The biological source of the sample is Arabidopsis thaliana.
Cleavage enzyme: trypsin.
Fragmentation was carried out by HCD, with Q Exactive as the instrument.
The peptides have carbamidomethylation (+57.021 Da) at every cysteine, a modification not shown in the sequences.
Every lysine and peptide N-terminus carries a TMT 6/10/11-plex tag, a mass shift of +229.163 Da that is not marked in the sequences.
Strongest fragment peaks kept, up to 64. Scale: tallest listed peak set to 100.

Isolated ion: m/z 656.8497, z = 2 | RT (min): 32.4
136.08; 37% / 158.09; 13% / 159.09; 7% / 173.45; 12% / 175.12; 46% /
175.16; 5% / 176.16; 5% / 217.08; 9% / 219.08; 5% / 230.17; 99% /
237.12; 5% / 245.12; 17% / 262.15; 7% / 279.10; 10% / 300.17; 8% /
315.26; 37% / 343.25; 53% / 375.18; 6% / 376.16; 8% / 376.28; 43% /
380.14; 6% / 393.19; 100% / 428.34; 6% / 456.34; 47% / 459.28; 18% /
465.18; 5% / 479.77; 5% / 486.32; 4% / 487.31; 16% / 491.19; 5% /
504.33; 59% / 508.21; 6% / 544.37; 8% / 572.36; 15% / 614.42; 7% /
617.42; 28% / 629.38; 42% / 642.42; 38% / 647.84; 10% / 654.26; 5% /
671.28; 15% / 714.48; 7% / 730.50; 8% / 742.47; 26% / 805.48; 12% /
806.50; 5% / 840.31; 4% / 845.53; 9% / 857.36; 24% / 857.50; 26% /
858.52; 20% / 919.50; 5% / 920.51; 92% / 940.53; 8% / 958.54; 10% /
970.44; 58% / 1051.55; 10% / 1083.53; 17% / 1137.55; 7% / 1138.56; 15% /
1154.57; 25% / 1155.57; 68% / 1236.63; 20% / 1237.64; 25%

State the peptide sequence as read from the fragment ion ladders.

The precursor ion at m/z 656.8497 carries charge 2+, so its neutral mass is 1311.685 Da.

y series | from C-terminus | start H2O + H+ (19.018):
y1 175.12: +156.10 = R
y2 262.15: +87.03 = S
y3 393.19: +131.04 = M
y4 508.21: +115.02 = D
y5 671.28: +163.07 = Y
y6 857.36: +186.08 = W
y7 970.44: +113.08 = L/I
Step from the final y ion to the whole peptide (MH+): 342.25 = L/I with the terminal +229.16

b series (read from the N-terminus; start 1.007, a proton):
b1 343.25: +342.24 = L/I with the terminal +229.16
b2 456.34: +113.09 = L/I
b3 642.42: +186.08 = W
b4 805.48: +163.06 = Y
b5 920.51: +115.03 = D
b6 1051.55: +131.04 = M
(MH+ - H2O) less the final b ion: 243.13 = perhaps R + S (order unknown)

ILWYDMSR, calculated mass 1311.685 Da, is the peptide that was matched. The masses do not tell L from I, so that choice is not read from the ladders.

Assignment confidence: 99%
Ion assignments:
| m/z | ion |
|---|---|
| 393.19 | y3 |
| 230.17 | tag ion |
| 920.51 | b5 |
| 970.44 | y7 |
| 343.25 | b1 |
| 456.34 | b2 |
| 175.12 | y1 |
| 642.42 | b3 |
| 315.26 | a1 |
| 136.08 | imm(Y) |
| 857.36 | y6 |
| 245.12 | y2-NH3 |
| 671.28 | y5 |
| 158.09 | y1-NH3 |
| 805.48 | b4 |
| 279.10 | int. YD |
| 647.84 | prec-H2O++ |
| 1051.55 | b6 |
| 300.17 | int. LW |
| 376.16 | y3-NH3 |
| 614.42 | a3 |
| 159.09 | imm(W) |
| 262.15 | y2 |
| 508.21 | y4 |
| 428.34 | a2 |
| 375.18 | y3-H2O |
| 654.26 | y5-NH3 |
| 491.19 | y4-NH3 |
| 465.18 | int. WYD |
| 219.08 | int. MS |